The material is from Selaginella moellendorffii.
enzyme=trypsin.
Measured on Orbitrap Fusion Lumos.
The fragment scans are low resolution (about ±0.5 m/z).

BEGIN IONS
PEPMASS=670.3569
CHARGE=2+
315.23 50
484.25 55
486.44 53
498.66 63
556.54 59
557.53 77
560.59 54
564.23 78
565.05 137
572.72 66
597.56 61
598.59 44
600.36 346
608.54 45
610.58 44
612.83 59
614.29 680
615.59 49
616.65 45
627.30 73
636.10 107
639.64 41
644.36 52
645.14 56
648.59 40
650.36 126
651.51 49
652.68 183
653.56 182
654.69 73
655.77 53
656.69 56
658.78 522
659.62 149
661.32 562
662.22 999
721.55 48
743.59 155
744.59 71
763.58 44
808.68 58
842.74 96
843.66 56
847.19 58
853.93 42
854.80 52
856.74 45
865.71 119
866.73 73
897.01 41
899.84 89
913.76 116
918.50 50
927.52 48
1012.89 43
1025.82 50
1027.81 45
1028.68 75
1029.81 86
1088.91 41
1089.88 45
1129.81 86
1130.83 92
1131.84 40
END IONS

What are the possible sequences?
{"IPTGEVWAGNPAK": "98%"}

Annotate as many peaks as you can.
486.44 is y5, 557.53 is y6, 743.59 is y7, 842.74 is y8, 1028.68 is y10, 1129.81 is y11, 614.29 is y12²⁺, 597.56 is b6, 1025.82 is b10, 661.32 is prec-H2O²⁺, 744.59 is y7 iso1, 843.66 is y8 iso1

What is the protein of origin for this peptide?
Uncharacterized protein (SELMODRAFT_169127, D8R8Q8), residues 176 to 188 (other genes whose proteins hold it: 1).

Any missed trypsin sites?
None.